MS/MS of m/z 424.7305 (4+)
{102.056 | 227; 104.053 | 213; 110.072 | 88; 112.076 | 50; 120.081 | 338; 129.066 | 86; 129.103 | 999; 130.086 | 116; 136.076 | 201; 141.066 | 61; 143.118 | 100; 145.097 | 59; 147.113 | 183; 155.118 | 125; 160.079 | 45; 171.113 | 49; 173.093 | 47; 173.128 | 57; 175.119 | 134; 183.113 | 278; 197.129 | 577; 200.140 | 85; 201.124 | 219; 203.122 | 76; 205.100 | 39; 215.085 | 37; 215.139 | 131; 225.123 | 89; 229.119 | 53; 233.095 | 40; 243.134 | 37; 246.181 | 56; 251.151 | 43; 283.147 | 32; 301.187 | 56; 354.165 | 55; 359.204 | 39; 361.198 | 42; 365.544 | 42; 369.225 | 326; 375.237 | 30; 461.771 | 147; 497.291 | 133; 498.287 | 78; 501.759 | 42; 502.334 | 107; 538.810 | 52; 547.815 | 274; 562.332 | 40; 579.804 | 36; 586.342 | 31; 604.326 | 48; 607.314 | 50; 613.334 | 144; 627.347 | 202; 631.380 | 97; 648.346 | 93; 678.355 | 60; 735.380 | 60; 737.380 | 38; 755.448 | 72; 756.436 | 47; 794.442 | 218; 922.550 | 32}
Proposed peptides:
#1 ELEVMTAKYEGAKVK (confidence 99%)
Chemical formula: C75H126N18O24S
Error: +0.9 ppm
Share of listed intensity explained: 47%
Protein: Nuclear mitotic apparatus protein 1 (NUMA1, Q14980)
Protein's organism: Homo sapiens
Assigned peaks:
ion	m/z
a1	102.056
imm M	104.053
y1-18	129.103
y1-17	130.086
imm Y	136.076
y1	147.113
a2	215.139
b2-18	225.123
b2	243.134
y2	246.181
internal TAK	301.187
b3-18	354.165
y10(3+)	365.544
y8(2+)	461.771
y9(2+)	497.291
y5	502.334
y10-18(2+)	538.810
y10(2+)	547.815
y11-18(2+)	604.326
y11(2+)	613.334
y6	631.380
y7	794.442

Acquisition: The sample under study is from Homo sapiens. Proteins were proteolysed with trypsin. These are HCD spectra.